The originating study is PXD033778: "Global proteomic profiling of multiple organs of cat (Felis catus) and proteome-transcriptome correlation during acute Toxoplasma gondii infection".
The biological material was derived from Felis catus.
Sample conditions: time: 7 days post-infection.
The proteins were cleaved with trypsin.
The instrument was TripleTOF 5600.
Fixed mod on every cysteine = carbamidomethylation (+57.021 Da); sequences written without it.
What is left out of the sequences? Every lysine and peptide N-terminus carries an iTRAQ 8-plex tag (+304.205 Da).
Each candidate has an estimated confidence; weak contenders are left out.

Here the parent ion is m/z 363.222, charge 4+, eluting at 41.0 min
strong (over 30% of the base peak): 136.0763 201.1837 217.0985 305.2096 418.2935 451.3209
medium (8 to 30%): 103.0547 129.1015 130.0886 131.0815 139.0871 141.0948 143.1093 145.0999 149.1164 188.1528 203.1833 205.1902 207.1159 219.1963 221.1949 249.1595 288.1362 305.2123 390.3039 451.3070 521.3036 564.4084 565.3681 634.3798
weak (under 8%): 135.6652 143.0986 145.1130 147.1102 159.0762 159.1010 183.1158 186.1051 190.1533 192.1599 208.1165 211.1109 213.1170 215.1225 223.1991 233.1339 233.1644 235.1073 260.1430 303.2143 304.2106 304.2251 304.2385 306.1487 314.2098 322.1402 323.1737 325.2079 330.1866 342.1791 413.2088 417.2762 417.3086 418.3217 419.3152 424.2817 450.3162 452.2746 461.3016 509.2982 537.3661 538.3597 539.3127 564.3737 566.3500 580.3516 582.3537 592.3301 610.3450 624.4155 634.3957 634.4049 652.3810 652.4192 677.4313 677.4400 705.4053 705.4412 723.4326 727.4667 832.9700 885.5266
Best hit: IFSAYIK
Conf.: 90%
Also possible: none close
Chemical formula: C56[13C]14H112N14[15N]2O16; Theoretical neutral mass: 1448.8853 Da; Explained intensity: 33%; Bonds covered: 5 of 6; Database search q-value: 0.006
Explained peaks:
  136.0763 Imm-Y
  418.2935 b1
  451.3209 y1
  305.2123 cleaved tag
  634.3798 b3-H2O
  564.4084 y2
  390.3039 a1
  565.3681 b2
  723.4326 b4
  727.4667 y3
  322.1402 internal SAY
  537.3661 a2
  885.5266 y5